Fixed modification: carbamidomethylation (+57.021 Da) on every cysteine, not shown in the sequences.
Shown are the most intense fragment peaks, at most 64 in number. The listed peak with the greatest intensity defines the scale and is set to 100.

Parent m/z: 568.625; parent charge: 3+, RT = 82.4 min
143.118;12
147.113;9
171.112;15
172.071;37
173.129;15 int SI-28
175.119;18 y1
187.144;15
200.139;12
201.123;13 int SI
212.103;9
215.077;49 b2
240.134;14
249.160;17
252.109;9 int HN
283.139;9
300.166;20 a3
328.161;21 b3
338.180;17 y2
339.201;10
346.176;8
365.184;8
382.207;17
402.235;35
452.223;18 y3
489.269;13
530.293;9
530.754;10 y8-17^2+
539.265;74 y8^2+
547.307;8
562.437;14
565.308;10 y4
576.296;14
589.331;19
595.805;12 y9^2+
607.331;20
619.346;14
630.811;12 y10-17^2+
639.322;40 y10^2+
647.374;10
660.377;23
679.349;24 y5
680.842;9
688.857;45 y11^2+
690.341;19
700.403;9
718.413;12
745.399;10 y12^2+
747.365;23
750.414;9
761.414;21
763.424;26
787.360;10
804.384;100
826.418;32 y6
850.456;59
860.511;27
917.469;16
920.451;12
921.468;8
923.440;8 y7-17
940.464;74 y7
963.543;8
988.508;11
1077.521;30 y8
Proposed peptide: [+43.0058]-GNLVSIHNFNINYR
How sure: very strong, 99%
Molecular formula: C75H114N24O22 | Source protein: Bone marrow proteoglycan (PRG2, P13727) | Measured neutral mass: 1702.853 Da | Residues the ladder does not order: G1-N2

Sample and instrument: The sample derives from Homo sapiens. The enzyme used for digestion was trypsin. The peptide ions were fragmented by HCD.